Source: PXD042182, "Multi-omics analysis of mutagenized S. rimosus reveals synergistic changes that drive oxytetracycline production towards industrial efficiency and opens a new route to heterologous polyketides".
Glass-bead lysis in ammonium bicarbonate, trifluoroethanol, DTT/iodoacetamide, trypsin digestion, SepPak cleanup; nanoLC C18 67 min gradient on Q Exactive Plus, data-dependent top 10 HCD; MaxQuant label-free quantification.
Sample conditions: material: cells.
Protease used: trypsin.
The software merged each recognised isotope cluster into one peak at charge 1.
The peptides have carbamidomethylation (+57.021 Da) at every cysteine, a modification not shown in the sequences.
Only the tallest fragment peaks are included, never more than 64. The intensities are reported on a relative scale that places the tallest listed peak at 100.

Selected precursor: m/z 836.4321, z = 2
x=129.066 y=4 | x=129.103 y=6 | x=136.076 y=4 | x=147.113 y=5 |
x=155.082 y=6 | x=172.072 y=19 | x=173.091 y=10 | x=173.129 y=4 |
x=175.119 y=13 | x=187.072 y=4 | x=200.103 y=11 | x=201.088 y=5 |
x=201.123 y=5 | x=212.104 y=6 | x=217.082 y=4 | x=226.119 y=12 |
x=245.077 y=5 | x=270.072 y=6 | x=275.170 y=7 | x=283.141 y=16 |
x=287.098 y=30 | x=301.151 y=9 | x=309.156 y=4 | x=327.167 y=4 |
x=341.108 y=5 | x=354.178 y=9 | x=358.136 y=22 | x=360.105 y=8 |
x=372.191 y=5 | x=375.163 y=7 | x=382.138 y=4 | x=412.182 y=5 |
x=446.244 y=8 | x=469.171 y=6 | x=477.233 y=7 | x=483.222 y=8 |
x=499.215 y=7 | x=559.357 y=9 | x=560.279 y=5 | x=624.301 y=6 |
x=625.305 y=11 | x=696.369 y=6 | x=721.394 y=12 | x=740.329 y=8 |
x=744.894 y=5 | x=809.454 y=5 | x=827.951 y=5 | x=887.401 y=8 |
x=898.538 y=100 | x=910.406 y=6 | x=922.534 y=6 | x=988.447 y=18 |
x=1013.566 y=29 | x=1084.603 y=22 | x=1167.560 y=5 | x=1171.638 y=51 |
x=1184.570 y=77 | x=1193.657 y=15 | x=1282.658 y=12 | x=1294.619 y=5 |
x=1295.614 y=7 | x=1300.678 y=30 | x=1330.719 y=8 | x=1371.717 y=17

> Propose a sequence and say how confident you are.
1. AGATAESADPLETAVLR: 99%

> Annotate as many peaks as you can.
b2 129.066 | int AT-H2O 155.082 | int AT 173.091 | y1 175.119 | int AD 187.072 | b3 200.103 | int AE 201.088 | int ES 217.082 | b4-H2O 283.141 | b4 301.151 | b5-H2O 354.178 | b5 372.191 | b6-H2O 483.222 | y5 559.357 | y8 898.538 | y9 1013.566 | y10 1084.603 | y11 1171.638 | y12-H2O 1282.658 | y12 1300.678 | y13 1371.717

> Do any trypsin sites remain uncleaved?
No missed cleavages.

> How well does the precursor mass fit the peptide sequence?
The theoretical m/z is 836.4310, which gives an error of +1.3 ppm.